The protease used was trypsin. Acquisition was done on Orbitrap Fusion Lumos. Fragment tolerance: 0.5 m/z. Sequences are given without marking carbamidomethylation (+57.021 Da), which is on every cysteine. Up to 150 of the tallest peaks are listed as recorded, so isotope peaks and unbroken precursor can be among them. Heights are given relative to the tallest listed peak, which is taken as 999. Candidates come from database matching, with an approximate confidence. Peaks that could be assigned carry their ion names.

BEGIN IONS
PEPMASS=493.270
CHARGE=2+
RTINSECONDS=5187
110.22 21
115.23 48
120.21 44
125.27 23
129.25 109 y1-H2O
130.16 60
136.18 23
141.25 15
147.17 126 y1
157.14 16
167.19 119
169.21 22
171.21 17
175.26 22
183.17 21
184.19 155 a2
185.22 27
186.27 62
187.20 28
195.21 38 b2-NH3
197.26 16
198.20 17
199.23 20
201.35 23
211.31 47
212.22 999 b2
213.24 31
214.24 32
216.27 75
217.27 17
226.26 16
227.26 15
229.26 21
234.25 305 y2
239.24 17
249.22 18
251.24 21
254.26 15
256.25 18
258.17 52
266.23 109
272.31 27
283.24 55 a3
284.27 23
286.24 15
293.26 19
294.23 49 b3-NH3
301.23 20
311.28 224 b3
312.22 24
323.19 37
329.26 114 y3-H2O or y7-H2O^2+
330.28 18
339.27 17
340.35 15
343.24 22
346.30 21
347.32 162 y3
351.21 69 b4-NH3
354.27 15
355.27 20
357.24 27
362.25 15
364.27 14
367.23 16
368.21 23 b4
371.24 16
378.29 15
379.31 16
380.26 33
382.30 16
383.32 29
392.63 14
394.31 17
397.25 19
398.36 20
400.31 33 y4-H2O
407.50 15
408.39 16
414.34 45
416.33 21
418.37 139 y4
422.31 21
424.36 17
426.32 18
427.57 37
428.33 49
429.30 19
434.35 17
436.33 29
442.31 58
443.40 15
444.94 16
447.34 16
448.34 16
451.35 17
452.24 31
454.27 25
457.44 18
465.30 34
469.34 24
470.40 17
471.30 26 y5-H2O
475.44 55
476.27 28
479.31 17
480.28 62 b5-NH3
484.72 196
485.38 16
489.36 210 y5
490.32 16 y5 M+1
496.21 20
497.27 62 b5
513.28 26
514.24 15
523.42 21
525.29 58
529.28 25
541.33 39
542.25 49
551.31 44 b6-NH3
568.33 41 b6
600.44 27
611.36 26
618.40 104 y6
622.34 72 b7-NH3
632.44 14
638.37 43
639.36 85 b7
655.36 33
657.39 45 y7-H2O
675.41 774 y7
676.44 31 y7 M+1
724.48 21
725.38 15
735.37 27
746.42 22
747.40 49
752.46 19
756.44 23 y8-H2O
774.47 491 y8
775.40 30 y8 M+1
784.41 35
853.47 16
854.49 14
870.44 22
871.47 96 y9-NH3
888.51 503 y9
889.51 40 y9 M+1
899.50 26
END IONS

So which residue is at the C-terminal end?
The residue is lysine (K).

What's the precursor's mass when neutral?
984.525 Da [(m/z − 1.00728) × 2].

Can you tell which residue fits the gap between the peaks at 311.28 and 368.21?
The spacing comes out at 56.93. That corresponds to glycine (G), residue mass 57.02.

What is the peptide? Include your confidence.
PNVGEAALSK
Confidence in the match: 99%
Also possible: none

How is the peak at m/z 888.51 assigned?
The ion observed at m/z 888.51 is y9. It represents the last 9 residues (NVGEAALSK), charge 1+.